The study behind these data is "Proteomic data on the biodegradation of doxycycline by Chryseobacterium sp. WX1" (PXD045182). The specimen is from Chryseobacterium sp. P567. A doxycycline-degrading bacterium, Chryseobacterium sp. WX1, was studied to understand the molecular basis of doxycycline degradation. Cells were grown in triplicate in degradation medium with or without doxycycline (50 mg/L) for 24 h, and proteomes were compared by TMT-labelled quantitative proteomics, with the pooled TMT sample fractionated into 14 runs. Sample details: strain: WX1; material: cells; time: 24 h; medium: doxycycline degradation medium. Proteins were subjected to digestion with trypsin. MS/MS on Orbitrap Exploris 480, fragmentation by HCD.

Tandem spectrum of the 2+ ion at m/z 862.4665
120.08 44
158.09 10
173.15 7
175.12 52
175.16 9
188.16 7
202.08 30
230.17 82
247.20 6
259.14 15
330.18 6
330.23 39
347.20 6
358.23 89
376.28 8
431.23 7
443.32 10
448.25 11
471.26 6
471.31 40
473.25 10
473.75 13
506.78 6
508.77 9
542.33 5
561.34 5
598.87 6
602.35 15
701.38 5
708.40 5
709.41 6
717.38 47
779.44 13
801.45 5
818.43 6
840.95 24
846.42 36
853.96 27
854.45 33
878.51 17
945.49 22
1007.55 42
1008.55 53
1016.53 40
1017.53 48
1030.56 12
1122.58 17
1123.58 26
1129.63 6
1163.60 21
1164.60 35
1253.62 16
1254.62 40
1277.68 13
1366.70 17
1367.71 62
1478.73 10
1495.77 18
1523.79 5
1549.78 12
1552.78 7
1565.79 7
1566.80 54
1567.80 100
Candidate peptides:
- [TMT6plex]-QLMDEVAFITATR [secure]
Modifications: a TMT 6/10/11-plex tag on the N-terminus
Chemical formula: C73[13C]4H127N18[15N]O23S
Monoisotopic mass: 1722.9177 Da
Explained intensity: 57%
Precursor neutral mass: 1722.918 Da
Ions assigned:
F immonium	120.08
y1-17	158.09
y1	175.12
intact tag	230.17
y2-17	259.14
y3-17	330.18
a1	330.23
y3	347.20
b1	358.23
y4-17	431.23
a2	443.32
y4	448.25
b2	471.31
y5	561.34
b3	602.35
y6	708.40
b4	717.38
y7	779.44
a5	818.43
b5	846.42
y8	878.51
b6	945.49
y9	1007.55
y9 isotope	1008.55
b7	1016.53
b7 isotope	1017.53
y10	1122.58
b8	1163.60
y11	1253.62
y12	1366.70